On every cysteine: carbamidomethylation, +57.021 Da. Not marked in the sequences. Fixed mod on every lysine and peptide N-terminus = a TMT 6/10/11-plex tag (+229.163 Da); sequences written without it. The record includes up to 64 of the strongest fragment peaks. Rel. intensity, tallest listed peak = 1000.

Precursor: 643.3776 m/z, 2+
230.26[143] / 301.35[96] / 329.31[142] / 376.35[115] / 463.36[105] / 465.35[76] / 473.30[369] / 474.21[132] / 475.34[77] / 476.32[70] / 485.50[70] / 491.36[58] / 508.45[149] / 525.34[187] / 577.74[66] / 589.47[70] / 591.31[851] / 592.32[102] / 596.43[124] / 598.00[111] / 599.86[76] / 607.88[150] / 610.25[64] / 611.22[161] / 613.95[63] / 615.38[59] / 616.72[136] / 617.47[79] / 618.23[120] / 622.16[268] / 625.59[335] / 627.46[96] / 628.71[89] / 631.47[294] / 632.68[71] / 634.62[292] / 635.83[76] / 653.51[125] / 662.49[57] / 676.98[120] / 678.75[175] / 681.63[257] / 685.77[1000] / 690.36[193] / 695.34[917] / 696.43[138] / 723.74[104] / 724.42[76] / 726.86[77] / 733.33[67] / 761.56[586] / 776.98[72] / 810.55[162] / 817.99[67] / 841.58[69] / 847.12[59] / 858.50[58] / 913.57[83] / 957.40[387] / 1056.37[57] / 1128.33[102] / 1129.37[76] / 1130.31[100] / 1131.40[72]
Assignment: VFDVAPPGVR [99%]
Mods: only the fixed ones; Elemental formula: C57[13C]4H97N14[15N]O15; Intensity explained: 40%
Peak assignments:
| m/z | ion |
|---|---|
| 525.34 | y5 |
| 596.43 | y6 |
| 695.34 | y7 |
| 810.55 | y8 |
| 957.40 | y9 |
| 329.31 | b1 |
| 591.31 | b3 |
| 690.36 | b4 |
| 761.56 | b5 |
| 858.50 | b6 |
| 301.35 | a1 |
| 662.49 | a4 |
| 634.62 | parent-H2O^2 |
| 592.32 | b3 13C |
| 696.43 | y7 13C |

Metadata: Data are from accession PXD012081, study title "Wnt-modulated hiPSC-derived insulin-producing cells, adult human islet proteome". The biological material was derived from Homo sapiens. Conditions of this sample: run type: fraction series; material: hiPSC-derived pancreatic endocrine cells and adult pancreatic islets (mixed in TMT pool); extract: basic pH reversed-phase peptide fraction. Protein cleavage by trypsin. Spectra from Orbitrap Fusion, fragmentation method CID. Fragment m/z values are accurate only to about 0.5.